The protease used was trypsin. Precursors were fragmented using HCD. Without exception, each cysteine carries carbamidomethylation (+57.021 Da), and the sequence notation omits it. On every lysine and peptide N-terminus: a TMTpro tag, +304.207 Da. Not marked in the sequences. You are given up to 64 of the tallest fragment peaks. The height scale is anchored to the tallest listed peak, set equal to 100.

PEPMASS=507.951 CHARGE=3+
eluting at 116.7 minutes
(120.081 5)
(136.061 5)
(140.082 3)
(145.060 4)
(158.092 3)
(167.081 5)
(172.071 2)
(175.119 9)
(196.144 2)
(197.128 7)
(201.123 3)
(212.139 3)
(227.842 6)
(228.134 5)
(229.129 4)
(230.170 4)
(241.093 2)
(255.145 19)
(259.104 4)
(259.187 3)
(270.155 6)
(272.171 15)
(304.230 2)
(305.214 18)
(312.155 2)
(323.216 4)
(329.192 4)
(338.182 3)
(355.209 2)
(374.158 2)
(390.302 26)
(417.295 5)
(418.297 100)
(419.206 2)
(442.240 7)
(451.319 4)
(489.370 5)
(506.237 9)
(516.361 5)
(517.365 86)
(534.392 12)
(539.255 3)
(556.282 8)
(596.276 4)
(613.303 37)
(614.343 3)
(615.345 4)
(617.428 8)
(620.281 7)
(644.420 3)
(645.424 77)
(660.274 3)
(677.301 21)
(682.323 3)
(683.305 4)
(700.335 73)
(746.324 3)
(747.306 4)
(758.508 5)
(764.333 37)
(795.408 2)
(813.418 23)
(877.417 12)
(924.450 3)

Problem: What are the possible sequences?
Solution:
1. IVQISGNSM[+15.9949]PR (almost certain)

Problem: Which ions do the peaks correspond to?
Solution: 145.060 = internal SG | 158.092 = y1-NH3 | 172.071 = internal GN | 175.119 = y1 | 201.123 = internal IS | 228.134 = internal VQ | 241.093 = internal SGN-H2O | 255.145 = y2-NH3 | 259.104 = internal SGN | 272.171 = y2 | 305.214 = whole tag | 355.209 = y3-CH4SO | 374.158 = y7-NH3²⁺ | 390.302 = a1 | 418.297 = b1 | 419.206 = y3 | 442.240 = y4-CH4SO | 489.370 = a2 | 506.237 = y4 | 517.365 = b2 | 556.282 = y5-CH4SO | 613.303 = y6-CH4SO | 617.428 = a3 | 620.281 = y5 | 645.424 = b3 | 660.274 = y6-NH3 | 677.301 = y6 | 700.335 = y7-CH4SO | 746.324 = y7-H2O | 747.306 = y7-NH3 | 758.508 = b4 | 764.333 = y7 | 813.418 = y8-CH4SO | 877.417 = y8

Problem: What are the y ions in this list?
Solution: y1, y2, y3, y4, y5, y6, y7 and y8.

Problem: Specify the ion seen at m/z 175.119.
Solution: m/z 175.119 represents y1, namely the last residue (R), charge 1+.

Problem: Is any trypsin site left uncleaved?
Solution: No, none.